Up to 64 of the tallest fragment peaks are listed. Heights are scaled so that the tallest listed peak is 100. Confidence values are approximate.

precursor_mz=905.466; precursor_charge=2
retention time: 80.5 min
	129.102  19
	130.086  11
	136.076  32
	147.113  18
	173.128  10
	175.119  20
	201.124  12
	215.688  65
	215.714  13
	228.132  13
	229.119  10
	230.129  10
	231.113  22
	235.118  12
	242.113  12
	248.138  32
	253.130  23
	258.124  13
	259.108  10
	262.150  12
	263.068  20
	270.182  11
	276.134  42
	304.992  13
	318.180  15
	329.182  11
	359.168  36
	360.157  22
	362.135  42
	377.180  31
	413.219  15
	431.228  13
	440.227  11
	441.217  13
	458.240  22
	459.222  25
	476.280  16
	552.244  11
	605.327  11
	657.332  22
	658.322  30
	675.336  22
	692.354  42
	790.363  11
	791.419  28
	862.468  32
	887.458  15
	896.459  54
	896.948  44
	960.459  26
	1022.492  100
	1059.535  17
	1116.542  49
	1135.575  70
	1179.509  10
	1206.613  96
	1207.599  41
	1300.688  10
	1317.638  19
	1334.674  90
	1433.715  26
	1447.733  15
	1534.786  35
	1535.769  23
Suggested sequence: QFTVQAIC(cam)AVSETISR [confident, 99%]
Modifications: carbamidomethylation on C8
Molecular formula: C77H128N22O26S
Explained intensity: 61%
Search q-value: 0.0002
Order not shown by the fragments: Q1-F2, T13-I14
Interpreted peaks:
| m/z | ion |
|---|---|
| 173.13 | internal TV-CO |
| 175.12 | y1 |
| 201.12 | internal TV |
| 228.13 | internal VQ |
| 248.14 | a2 |
| 258.12 | b2-H2O |
| 259.11 | b2-NH3 |
| 262.15 | y2 |
| 276.13 | b2 |
| 329.18 | internal TVQ |
| 359.17 | b3-H2O |
| 360.16 | b3-NH3 |
| 377.18 | b3 |
| 458.24 | b4-H2O |
| 459.22 | b4-NH3 |
| 476.28 | y4 |
| 605.33 | y5 |
| 657.33 | b6-H2O |
| 658.32 | b6-NH3 |
| 675.34 | b6 |
| 692.35 | y6 |
| 791.42 | y7 |
| 862.47 | y8 |
| 896.46 | precursor-H2O²⁺ |
| 896.95 | precursor-NH3²⁺ |
| 1022.49 | y9 |
| 1135.58 | y10 |
| 1206.61 | y11 |
| 1334.67 | y12 |
| 1433.72 | y13 |
| 1534.79 | y14 |

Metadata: Protease for the digest: trypsin. Fragment spectra were generated by HCD and measured on Q Exactive HF-X.